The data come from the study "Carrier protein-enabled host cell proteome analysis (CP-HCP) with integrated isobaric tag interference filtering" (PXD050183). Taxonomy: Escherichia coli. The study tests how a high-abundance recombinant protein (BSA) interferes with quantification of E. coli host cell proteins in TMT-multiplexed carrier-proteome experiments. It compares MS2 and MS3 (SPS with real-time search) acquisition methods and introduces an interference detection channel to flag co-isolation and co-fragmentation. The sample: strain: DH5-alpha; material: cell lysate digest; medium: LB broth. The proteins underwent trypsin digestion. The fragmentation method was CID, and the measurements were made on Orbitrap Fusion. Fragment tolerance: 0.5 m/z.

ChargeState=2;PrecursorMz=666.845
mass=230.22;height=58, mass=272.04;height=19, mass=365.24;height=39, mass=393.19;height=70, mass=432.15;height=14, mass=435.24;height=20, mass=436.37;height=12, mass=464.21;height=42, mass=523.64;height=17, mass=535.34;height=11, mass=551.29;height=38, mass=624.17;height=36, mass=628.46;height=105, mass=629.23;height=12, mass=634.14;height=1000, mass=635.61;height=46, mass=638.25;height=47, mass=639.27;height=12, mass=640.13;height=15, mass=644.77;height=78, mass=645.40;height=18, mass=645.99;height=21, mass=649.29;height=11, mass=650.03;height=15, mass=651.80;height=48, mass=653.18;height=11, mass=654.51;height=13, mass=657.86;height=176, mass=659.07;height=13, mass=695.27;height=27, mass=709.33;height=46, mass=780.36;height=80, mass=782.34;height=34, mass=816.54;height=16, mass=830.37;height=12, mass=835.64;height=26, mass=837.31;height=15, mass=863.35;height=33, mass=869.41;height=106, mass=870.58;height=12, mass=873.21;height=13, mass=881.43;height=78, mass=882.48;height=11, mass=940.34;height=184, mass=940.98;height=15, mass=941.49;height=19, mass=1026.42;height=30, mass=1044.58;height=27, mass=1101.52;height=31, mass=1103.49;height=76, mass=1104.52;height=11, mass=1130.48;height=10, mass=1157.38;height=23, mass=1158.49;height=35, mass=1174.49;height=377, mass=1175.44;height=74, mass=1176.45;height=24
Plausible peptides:
#1 (+229.16)-YASSAATYGGR, near certain
Chemical formula: C55[13C]4H90N15[15N]O19 | Calculated monoisotopic mass: 1331.6673 Da | Backbone bonds with an ion: 10 of 10 | Protein: ADP-L-glycero-D-manno-heptose-6-epimerase (hldD, P67911) | Measured neutral mass: 1331.675 Da | Specificity: one end was not made by the enzyme | Residues the ladder does not order: none
Identified fragments: 624.17 is y6, 695.27 is y7, 782.34 is y8, 869.41 is y9, 940.34 is y10, 393.19 is b1, 464.21 is b2, 551.29 is b3, 638.25 is b4, 709.33 is b5, 780.36 is b6, 881.43 is b7, 1044.58 is b8, 1101.52 is b9, 1158.49 is b10, 863.35 is b7-H2O, 1026.42 is b8-H2O, 365.24 is a1, 657.86 is p-H2O²⁺, 639.27 is b4+i, 870.58 is y9+i, 882.48 is b7+i